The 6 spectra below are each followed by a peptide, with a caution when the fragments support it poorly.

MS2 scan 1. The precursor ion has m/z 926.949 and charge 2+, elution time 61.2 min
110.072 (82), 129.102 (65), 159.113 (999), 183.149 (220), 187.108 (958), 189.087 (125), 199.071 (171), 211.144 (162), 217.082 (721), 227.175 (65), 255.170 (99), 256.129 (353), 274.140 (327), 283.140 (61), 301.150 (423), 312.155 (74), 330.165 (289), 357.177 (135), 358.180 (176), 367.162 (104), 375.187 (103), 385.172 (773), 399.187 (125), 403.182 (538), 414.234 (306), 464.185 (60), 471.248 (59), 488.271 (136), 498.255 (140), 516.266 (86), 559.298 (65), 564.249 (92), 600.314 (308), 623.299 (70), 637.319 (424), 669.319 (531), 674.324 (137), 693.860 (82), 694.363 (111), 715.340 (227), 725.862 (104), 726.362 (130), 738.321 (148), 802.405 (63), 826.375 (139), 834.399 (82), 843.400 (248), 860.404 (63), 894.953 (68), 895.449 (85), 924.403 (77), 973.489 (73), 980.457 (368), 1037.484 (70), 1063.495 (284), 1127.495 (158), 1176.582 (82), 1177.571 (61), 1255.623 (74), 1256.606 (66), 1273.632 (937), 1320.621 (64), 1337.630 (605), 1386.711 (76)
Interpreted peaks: 301.150 = y_3+ +N(-nh3)GK, 414.234 = y_4+ +L, 600.314 = y_5+ +W, 715.340 = y_6+ +D, 843.400 = y_7+ +Q, 980.457 = y_8+ +H, 1127.495 = y_9+ +M(ox), 564.249 = y_9++, 1337.630 = y_11+ +PI, 669.319 = y_11++, 725.862 = y_12++ +L, 187.108 = b_2+ +SV, 274.140 = b_3+ +S, 403.182 = b_4+ +E, 516.266 = b_5+ +L, 129.102 = y_1-H2O+, 283.140 = y_3-H2O+, 826.375 = y_7-NH3+, 1063.495 = y_9-CH4SO+, 1176.582 = y_10-CH4SO+, 1273.632 = y_11-CH4SO+, 637.319 = y_11-CH4SO++, 1386.711 = y_12-CH4SO+, 693.860 = y_12-CH4SO++, 256.129 = b_3-H2O+, 385.172 = b_4-H2O+, 498.255 = b_5-H2O+, 159.113 = a_2+, 375.187 = a_4+, 488.271 = a_5+, 894.953 = precursor-CH4SO++, 183.149 = internal LP-CO, 189.087 = internal SE-CO, 199.071 = internal SE-H2O, 211.144 = internal LP, 217.082 = internal SE, 312.155 = internal SEL-H2O, 330.165 = internal SEL, 358.180 = internal PIM(ox), 623.299 = internal PIM(ox)HQ, 738.321 = internal PIM(ox)HQD, 110.072 = imm. H, 694.363 = y_12-CH4SO++ isotope, 726.362 = y_12++ isotope, 895.449 = precursor-CH4SO++ isotope
Possible identities: {"SVSELPIM(ox)HQDWLN(-nh3)GK": 0.75}
Neutral mass: 1851.883 Da

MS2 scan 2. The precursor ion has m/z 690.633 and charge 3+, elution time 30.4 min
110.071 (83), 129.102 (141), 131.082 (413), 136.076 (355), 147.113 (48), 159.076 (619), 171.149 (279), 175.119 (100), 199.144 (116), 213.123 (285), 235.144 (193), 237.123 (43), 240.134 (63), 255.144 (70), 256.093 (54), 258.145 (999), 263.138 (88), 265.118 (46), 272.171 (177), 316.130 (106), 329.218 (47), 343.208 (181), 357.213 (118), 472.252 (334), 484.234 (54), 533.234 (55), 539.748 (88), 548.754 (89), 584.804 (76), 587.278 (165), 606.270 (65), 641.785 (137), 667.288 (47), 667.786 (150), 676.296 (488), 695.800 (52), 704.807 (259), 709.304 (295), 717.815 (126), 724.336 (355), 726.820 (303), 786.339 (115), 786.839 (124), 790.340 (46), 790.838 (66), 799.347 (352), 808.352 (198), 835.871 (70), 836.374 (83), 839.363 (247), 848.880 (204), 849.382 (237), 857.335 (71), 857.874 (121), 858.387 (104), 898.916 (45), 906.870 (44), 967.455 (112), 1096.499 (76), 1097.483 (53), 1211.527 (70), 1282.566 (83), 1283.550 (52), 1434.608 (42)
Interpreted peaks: 175.119 = y_1+ +R, 272.171 = y_2+ +P, 343.208 = y_3+ +A, 472.252 = y_4+ +E, 587.278 = y_5+ +D, 724.336 = y_6+ +H, 839.363 = y_7+ +D, 967.455 = y_8+ +K, 484.234 = y_8++, 1096.499 = y_9+ +E, 548.754 = y_9++, 1211.527 = y_10+ +D, 606.270 = y_10++, 1282.566 = y_11+ +A, 641.785 = y_11++, 857.335 = y_14++ +YTS(ph), 906.870 = y_15++ +V, 159.076 = b_2+ +SA, 258.145 = b_3+ +V, 357.213 = b_4+ +V, 255.144 = y_2-NH3+, 539.748 = y_9-H2O++, 676.296 = y_12-H3PO4++, 726.820 = y_13-H3PO4++, 808.352 = y_14-H3PO4++, 240.134 = b_3-H2O+, 131.082 = a_2+, 329.218 = a_4+, 171.149 = internal VV-CO, 199.144 = internal VV, 235.144 = internal VY-CO, 237.123 = internal YT-CO, 263.138 = internal VY, 265.118 = internal YT, 110.071 = imm. H, 136.076 = imm. Y
Possible identities: {"SAVVYTS(ph)ADEKDHDEAPR": 0.98}
Modifications: phosphorylation on S7 | Neutral mass: 2068.877 Da | Residues the ladder does not order: S1-A2, Y5-S7

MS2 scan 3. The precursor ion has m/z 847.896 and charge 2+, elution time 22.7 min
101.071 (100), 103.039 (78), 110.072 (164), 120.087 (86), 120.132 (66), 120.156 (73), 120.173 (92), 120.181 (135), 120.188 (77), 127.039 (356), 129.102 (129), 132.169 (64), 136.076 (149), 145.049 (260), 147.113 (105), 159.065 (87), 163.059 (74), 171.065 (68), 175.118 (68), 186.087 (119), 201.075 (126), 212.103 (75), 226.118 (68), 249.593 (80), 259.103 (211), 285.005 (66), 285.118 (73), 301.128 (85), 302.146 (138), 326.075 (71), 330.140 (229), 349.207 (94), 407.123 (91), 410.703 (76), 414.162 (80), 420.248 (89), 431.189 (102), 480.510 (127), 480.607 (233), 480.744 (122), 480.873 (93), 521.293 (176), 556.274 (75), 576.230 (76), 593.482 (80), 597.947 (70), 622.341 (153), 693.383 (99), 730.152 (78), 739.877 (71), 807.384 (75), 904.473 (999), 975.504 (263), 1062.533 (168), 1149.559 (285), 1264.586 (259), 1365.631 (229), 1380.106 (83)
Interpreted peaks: 147.113 = y_1+ +K, 349.207 = y_3+ +TT, 420.248 = y_4+ +A, 521.293 = y_5+ +T, 622.341 = y_6+ +T, 693.383 = y_7+ +A, 904.473 = y_9+ +PN, 975.504 = y_10+ +A, 1062.533 = y_11+ +S, 1149.559 = y_12+ +S, 1264.586 = y_13+ +D, 1365.631 = y_14+ +T, 259.103 = b_3+ +GSN, 330.140 = b_4+ +A, 431.189 = b_5+ +T, 129.102 = y_1-H2O+, 414.162 = b_5-NH3+, 302.146 = a_4+, 186.087 = internal NA, 212.103 = internal PN, 556.274 = internal PNATTA
Possible identities: {"GSNATDSSAPNATTATTK": 0.99}
Modifications: none | Neutral mass: 1693.777 Da | Residues the ladder does not order: G1-N3, P10-N11

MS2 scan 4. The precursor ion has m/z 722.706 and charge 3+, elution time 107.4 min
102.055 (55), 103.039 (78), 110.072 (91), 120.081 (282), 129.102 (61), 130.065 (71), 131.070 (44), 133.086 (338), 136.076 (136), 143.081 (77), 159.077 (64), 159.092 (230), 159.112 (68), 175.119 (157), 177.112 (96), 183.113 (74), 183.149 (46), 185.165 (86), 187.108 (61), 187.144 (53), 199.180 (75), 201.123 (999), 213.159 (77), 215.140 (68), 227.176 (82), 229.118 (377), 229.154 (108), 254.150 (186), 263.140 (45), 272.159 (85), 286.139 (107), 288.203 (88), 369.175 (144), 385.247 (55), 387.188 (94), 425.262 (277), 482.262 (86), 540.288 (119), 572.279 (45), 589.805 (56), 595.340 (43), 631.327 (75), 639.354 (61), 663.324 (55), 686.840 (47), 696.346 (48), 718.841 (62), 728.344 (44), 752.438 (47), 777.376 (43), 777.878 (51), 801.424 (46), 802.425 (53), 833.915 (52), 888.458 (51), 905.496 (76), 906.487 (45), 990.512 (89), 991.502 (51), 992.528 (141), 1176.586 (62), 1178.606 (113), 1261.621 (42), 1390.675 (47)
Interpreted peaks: 175.119 = y_1+ +R, 288.203 = y_2+ +L, 425.262 = y_3+ +H, 540.288 = y_4+ +D, 639.354 = y_5+ +V, 752.438 = y_6+ +L, 905.496 = y_7+ +H(ox), 992.528 = y_8+ +S, 1178.606 = y_9+ +W, 589.805 = y_9++, 663.324 = y_10++ +M(ox), 777.376 = y_12++ +VE, 833.915 = y_13++ +L, 229.118 = b_2+ +DL, 286.139 = b_3+ +G, 387.188 = b_4+ +T, 1261.621 = b_11+, 631.327 = y_10-CH4SO++, 718.841 = y_11-H2O++, 369.175 = b_4-H2O+, 482.262 = b_5-H2O+, 595.340 = b_6-H2O+, 201.123 = a_2+, 159.077 = internal GT, 185.165 = internal LV-CO, 187.144 = internal TL-CO, 199.180 = internal LL-CO, 213.159 = internal LV, 215.140 = internal TL, 227.176 = internal LL, 254.150 = internal LGT-H2O, 272.159 = internal LGT, 385.247 = internal LGTL, 102.055 = imm. E, 110.072 = imm. H, 159.092 = imm. W, 777.878 = y_12++ isotope
Possible identities: {"DLGTLLVEM(ox)WSH(ox)LVDHLR": 0.90}
Modifications: oxidation on M9 and oxidation on H12 | Neutral mass: 2165.096 Da | Residues the ladder does not order: D1-L2, V7-E8

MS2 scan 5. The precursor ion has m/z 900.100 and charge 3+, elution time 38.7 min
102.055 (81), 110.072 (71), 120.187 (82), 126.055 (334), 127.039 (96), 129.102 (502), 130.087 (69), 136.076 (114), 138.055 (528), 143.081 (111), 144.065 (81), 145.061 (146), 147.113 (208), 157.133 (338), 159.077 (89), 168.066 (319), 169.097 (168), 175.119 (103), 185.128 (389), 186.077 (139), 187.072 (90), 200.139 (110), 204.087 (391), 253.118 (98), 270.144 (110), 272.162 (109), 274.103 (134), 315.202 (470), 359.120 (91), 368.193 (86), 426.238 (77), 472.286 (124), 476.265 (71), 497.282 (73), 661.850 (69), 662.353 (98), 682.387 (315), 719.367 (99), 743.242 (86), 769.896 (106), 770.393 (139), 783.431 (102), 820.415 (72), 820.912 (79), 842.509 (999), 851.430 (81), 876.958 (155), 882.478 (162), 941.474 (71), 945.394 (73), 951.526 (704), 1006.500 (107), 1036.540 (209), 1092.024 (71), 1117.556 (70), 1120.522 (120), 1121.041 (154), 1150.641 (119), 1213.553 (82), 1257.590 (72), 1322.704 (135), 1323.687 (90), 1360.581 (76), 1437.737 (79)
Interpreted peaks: 147.113 = y_1+ +K, 315.202 = y_3+ +PA, 682.387 = y_7+, 783.431 = y_8+ +T, 951.526 = y_10+ +PA, 476.265 = y_10++, 1150.641 = y_12+ +AK, 1322.704 = y_14+ +GD, 661.850 = y_14++, 1437.737 = y_15+ +N(deam), 719.367 = y_15++, 769.896 = y_16++ +T, 820.415 = y_17++ +T, 876.958 = y_18++ +L, 941.474 = y_19++ +E, 1092.024 = y_22++ +GDE, 1120.522 = y_23++ +G, 1213.553 = y_25++ +GE, 185.128 = b_2+ +IA, 272.162 = b_3+ +S, 129.102 = y_1-H2O+, 130.087 = y_1-NH3+, 200.139 = y_2-H2O+, 426.238 = y_4-NH3+, 157.133 = a_2+, 270.144 = internal PAT, 274.103 = internal SGE, 359.120 = internal EGGD, 368.193 = internal PAAQ, 102.055 = imm. E, 662.353 = y_14++ isotope, 770.393 = y_16++ isotope, 820.912 = y_17++ isotope
Possible identities: {"IASGEGGDEELTTN(deam)GDAKPATPAAQPAK at M+1": 0.90}
Modifications: deamidation on N14 | Neutral mass: 2697.278 Da (M+1 peak) | Residues the ladder does not order: I1-A2, G4-E5, G7-E9, G15-D16, A17-K18, P19-A20, P22-Q25, P26-A27

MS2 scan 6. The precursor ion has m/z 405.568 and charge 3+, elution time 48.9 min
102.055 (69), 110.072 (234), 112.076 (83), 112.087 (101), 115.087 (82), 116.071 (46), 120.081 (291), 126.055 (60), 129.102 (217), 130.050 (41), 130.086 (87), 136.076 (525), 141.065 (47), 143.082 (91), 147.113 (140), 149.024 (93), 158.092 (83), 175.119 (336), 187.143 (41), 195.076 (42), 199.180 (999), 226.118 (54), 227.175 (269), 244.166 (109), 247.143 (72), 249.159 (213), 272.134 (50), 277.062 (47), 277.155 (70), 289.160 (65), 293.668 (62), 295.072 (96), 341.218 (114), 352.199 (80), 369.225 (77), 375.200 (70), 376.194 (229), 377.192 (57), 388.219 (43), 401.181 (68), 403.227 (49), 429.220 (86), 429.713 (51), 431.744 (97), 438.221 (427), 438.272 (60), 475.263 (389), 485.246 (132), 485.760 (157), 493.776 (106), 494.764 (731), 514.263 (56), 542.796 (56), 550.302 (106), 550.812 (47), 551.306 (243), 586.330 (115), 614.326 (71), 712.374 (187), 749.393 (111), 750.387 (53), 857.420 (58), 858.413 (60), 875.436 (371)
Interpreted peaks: no assignments
Possible identities: none found
Neutral mass: 1213.682 Da

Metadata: In terms of species, the sample is from Drosophila melanogaster. The proteins were cleaved with trypsin. Fragmentation was carried out by HCD, with Q Exactive as the instrument.